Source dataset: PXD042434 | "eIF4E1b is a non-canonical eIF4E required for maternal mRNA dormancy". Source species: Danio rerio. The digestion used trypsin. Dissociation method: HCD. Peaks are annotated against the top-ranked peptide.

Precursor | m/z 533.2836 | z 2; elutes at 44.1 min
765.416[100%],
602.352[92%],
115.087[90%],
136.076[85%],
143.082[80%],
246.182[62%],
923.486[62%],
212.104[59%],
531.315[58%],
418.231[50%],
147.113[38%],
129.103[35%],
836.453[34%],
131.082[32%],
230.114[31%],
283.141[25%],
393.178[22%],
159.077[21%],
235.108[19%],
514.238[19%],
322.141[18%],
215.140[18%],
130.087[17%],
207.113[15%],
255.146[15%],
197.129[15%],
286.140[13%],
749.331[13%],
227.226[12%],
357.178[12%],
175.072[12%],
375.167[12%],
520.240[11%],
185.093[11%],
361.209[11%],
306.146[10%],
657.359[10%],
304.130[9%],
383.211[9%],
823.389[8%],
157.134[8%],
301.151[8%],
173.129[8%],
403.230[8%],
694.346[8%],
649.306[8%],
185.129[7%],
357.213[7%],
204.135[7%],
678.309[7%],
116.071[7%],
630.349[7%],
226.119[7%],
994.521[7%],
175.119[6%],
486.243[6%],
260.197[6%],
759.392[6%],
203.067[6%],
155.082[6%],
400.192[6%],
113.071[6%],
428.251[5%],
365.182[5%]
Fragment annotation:
mz,ion
147.113,y1
246.182,y2
361.209,y3
418.231,y4
531.315,y5
602.352,y6
765.416,y7
383.211,y7²⁺
836.453,y8
923.486,y9
994.521,y10
143.082,b2
230.114,b3
301.151,b4
129.103,y1-H2O
130.087,y1-NH3
212.104,b3-H2O
283.141,b4-H2O
115.087,a2
131.082,int AS-CO
157.134,int AI-CO
159.077,int AS
185.129,int AI
207.113,int AY-CO
235.108,int AY
286.140,int IGD
304.130,int SAY-H2O
306.146,int AYA
322.141,int SAY
357.178,int AIGD
393.178,int ASAY
136.076,imm. Y
Peptide matches:
- AASAYAIGDVK [very strong]
Mods: none
Monoisotopic mass: 1064.5502 Da
Mass error: +2.3 ppm
Intensity explained: 80%
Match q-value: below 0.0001
Organism: Danio rerio